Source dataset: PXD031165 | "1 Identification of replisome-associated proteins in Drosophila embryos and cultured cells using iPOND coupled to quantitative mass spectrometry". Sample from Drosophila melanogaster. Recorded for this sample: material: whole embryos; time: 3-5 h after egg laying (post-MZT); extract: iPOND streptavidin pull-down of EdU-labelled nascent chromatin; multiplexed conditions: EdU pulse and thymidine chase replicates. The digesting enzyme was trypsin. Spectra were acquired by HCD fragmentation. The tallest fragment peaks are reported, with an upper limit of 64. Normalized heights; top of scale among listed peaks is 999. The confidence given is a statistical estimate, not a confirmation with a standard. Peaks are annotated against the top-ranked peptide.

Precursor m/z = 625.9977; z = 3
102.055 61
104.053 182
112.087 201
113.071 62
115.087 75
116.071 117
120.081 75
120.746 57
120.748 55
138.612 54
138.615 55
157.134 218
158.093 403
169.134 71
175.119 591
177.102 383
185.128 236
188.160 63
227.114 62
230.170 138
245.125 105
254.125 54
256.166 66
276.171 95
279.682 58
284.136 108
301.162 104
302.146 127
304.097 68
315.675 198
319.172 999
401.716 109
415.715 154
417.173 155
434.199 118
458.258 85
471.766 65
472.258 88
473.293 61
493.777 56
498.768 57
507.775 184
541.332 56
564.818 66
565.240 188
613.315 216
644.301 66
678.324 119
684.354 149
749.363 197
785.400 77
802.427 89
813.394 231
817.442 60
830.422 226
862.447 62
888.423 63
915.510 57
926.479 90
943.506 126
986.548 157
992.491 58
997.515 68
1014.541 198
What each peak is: 175.119 = y1, 319.172 = y3, 434.199 = y4, 565.240 = y5, 678.324 = y6, 749.363 = y7, 862.447 = y8, 315.675 = b3++, 830.422 = b5, 415.715 = b5++, 943.506 = b6, 472.258 = b6++, 1014.541 = b7, 507.775 = b7++, 158.093 = y1-NH3, 245.125 = y2-NH3, 301.162 = y3-H2O, 302.146 = y3-NH3, 417.173 = y4-NH3, 613.315 = b3-NH3, 684.354 = b4-NH3, 813.394 = b5-NH3, 926.479 = b6-NH3, 997.515 = b7-NH3, 498.768 = b7-H2O++, 802.427 = a5, 915.510 = a6, 986.548 = a7, 157.134 = internal LA-CO, 185.128 = internal LA, 256.166 = internal AIA, 304.097 = internal MDG, 102.055 = imm E, 104.053 = imm M, 112.087 = imm R-NH3, 230.170 = whole tag
Top hit: [TMT6plex]-ERDAELAIALMDGSR
Match confidence: 0.98
Modifications: a TMT 6/10/11-plex tag on the N-terminus; Elemental formula: C75[13C]4H135N22[15N]O27S; Monoisotopic mass: 1874.9723 Da; Precursor mass error: -0.5 ppm; Matched intensity: 75%; Bond coverage: 10 of 14; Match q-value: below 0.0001; Species: Drosophila melanogaster